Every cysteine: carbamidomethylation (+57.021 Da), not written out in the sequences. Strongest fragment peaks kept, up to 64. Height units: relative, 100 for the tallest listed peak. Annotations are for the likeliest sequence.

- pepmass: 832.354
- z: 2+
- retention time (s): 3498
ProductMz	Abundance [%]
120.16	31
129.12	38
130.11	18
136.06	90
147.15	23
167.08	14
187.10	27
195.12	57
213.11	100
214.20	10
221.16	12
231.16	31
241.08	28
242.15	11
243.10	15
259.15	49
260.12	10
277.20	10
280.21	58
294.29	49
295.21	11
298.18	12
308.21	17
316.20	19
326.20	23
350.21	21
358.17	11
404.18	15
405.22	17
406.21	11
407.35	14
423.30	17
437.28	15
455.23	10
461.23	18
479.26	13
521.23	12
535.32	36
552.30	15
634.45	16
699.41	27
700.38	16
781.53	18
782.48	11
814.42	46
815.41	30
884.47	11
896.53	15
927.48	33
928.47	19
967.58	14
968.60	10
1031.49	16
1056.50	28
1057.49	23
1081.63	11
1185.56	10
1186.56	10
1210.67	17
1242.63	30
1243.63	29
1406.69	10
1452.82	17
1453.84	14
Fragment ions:
147.15 → y1 +K
294.29 → y2 +F
423.30 → y3 +E
552.30 → y4 +E
699.41 → y5 +F
814.42 → y6 +D
927.48 → y7 +I
1056.50 → y8 +E
1185.56 → y9 +E
1242.63 → y10 +G
259.15 → b2 +EE
479.26 → b4 +YG
129.12 → y1-H2O
277.20 → y2-NH3
535.32 → y4-NH3
241.08 → b2-H2O
404.18 → b3-H2O
461.23 → b4-H2O
231.16 → a2
405.22 → y3-H2O or b3-NH3
120.16 → Imm-F
136.06 → Imm-Y
700.38 → y5 isotope
815.41 → y6 isotope
928.47 → y7 isotope
1057.49 → y8 isotope
1243.63 → y10 isotope
Ranking: {"EEYGEEIDFEEFK": "99%"}
PTMs: none; Formula: C75H102N14O29; Bonds covered: 11 of 12; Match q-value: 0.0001; Protein: EF-hand domain-containing protein (A0A913YRM7); Species: Exaiptasia diaphana; Precursor neutral mass: 1662.693 Da; Order not shown by the fragments: none

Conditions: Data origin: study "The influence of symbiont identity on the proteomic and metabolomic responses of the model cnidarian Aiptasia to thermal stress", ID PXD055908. organism=Exaiptasia diaphana. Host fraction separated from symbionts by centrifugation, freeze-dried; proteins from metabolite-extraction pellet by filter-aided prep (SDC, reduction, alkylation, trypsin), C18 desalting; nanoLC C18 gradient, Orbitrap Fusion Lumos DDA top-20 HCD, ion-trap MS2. Recorded for this sample: material: host tissue fraction (symbionts removed). The peptides come from proteins digested with trypsin. Instrument: Orbitrap Fusion Lumos, HCD. Fragments were measured at unit resolution, so match them within 0.5 m/z.